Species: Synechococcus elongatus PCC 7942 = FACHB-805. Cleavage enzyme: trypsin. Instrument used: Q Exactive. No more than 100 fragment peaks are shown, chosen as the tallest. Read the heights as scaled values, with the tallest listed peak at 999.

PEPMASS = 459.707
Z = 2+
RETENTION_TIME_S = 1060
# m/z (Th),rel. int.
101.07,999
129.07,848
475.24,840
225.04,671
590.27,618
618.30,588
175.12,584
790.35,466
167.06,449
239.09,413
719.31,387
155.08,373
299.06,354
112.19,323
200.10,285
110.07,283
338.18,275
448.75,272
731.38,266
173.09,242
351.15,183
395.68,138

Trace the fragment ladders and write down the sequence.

Charge 2+ and m/z 459.707 put the neutral mass of the precursor at 917.399 Da.

y series from the C-terminal end, starting value H2O + H+ (19.018):
y1 175.12: +156.10 = R
y2 338.18: +163.06 = Y
y3 475.24: +137.06 = H
y4 590.27: +115.03 = D
y5 719.31: +129.04 = E
y6 790.35: +71.04 = A
From: last y ion; to: whole peptide (MH+); difference: 128.06 = a gap (could be Q, or A + G, in either order)

b-ion ladder, read starting at the N-terminus, from a single proton (1.007):
b? 129.07: +128.06 = a gap (could be Q, or A + G, in either order)
b? 200.10: +71.03 = A

Reading, N- to C-terminus: <128.06>AEDHYR (unresolved stretches are given as masses).

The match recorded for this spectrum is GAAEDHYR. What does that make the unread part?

Gap 128.06 -> GA (128.059)
Peptide mass: 917.399 Da (calculated).

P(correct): 99%
Explained peaks: 101.07 a2; 110.07 imm H; 129.07 b2; 175.12 y1; 200.10 b3; 338.18 y2; 351.15 y5-H2O++; 395.68 y6++; 475.24 y3; 590.27 y4; 719.31 y5; 790.35 y6